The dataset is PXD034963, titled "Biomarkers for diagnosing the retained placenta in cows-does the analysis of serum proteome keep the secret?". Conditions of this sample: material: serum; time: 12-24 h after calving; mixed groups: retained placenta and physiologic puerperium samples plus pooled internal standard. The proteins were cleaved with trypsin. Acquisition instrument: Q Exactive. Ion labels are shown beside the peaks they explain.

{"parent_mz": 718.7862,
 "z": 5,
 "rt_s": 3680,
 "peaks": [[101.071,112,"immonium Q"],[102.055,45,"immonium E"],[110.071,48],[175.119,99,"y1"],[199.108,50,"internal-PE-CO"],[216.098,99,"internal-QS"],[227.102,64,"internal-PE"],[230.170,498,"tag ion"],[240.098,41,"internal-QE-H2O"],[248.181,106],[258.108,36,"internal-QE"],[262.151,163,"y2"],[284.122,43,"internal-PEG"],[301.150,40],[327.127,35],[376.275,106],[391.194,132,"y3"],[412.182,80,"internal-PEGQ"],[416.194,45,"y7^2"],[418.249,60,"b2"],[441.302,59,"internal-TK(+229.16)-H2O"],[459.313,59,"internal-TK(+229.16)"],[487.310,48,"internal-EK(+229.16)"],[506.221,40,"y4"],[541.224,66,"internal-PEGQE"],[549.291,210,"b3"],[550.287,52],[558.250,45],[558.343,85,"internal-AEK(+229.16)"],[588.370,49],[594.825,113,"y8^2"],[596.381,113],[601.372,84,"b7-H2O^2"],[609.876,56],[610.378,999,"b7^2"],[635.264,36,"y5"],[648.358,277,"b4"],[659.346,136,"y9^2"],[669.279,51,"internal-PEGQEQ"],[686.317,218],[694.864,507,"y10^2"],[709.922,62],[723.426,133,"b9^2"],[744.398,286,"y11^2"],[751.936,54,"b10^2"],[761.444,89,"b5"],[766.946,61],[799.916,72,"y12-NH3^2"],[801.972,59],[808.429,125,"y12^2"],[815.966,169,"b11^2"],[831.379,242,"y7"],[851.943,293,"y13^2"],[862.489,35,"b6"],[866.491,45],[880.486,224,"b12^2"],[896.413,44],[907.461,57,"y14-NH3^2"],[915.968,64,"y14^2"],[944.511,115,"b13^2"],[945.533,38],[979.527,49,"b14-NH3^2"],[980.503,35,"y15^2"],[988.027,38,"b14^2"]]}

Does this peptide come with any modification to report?
Yes - a TMT 6/10/11-plex tag on the N-terminus, a TMT 6/10/11-plex tag on K7 and a TMT 6/10/11-plex tag on K19.

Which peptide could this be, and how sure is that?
{"(+229.16)-TSMVITK(+229.16)PEGQEQSQVAEK(+229.16)PVEDESR": "very strong"}